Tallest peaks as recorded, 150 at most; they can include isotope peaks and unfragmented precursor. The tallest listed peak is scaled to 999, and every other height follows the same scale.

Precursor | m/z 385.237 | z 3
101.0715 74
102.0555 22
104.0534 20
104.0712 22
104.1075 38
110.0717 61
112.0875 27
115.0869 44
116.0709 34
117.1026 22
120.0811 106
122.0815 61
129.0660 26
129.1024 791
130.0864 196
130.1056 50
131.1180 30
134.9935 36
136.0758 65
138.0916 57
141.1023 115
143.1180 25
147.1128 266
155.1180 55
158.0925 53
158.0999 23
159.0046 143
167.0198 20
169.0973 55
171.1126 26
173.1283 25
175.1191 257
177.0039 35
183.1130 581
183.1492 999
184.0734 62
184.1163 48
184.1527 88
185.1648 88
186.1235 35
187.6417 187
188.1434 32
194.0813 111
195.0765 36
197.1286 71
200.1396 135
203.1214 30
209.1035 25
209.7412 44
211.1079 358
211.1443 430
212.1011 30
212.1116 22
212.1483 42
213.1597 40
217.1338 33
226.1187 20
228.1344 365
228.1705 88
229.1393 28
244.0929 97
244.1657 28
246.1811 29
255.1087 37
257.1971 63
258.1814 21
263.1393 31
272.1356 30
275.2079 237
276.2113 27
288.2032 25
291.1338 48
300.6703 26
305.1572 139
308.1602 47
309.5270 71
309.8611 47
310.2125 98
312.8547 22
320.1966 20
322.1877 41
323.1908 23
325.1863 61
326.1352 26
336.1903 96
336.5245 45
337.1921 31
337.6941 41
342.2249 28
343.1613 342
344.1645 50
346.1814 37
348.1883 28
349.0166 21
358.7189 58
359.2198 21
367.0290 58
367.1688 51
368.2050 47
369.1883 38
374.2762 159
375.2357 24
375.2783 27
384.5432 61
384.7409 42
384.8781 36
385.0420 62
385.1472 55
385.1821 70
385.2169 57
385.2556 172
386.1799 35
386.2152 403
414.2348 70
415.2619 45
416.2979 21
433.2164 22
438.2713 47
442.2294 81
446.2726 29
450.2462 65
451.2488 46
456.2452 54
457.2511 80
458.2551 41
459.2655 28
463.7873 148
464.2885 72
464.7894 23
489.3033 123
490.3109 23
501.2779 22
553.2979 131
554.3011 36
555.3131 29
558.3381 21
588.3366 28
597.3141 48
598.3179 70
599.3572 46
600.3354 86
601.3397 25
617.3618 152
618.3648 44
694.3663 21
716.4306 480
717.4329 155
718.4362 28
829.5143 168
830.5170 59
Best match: LNPIVQDVKK
Probability correct: 99%
Chemical formula: C52H92N14O15; Calculated monoisotopic mass: 1152.6867 Da; Explained intensity: 45%; Cleavages seen: 8 of 9; Measured neutral mass: 1152.689 Da; Order not fixed by the main ion series: L1-N2
Ion assignments: 147.1128 y1; 275.2079 y2; 374.2762 y3; 187.6417 y3(2+); 489.3033 y4; 617.3618 y5; 716.4306 y6; 358.7189 y6(2+); 829.5143 y7; 415.2619 y7(2+); 463.7873 y8(2+); 309.5270 y8(3+); 228.1344 b2; 325.1863 b3; 438.2713 b4; 129.1024 y1-H2O; 130.0864 y1-NH3; 257.1971 y2-H2O; 258.1814 y2-NH3; 599.3572 y5-H2O; 600.3354 y5-NH3; 300.6703 y5-NH3(2+); 211.1079 b2-NH3; 308.1602 b3-NH3; 200.1396 a2; 310.2125 internal PIV; 343.1613 internal VQD; 442.2294 internal VQDV; 456.2452 internal IVQD; 553.2979 internal PIVQD; 101.0715 Q immonium; 130.1056 y1-H2O iso1; 188.1434 y3(2+) iso1; 212.1116 b2-NH3 iso1; 229.1393 b2 iso1; 276.2113 y2 iso1; 309.8611 y8(3+) iso1; 344.1645 internal VQD iso1; 359.2198 y6(2+) iso1; 375.2783 y3 iso1; 464.2885 y8(2+) iso1; 464.7894 y8(2+) iso2; 490.3109 y4 iso1; 554.3011 internal PIVQD iso1; 601.3397 y5-NH3 iso1; 618.3648 y5 iso1; 717.4329 y6 iso1; 718.4362 y6 iso2; 830.5170 y7 iso1

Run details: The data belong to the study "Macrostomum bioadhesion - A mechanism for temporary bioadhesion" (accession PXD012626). The material is from Macrostomum lignano. Conditions of this sample: strain: DV1. Proteolysis was carried out with trypsin. Spectra were acquired by HCD fragmentation; the instrument was Q Exactive.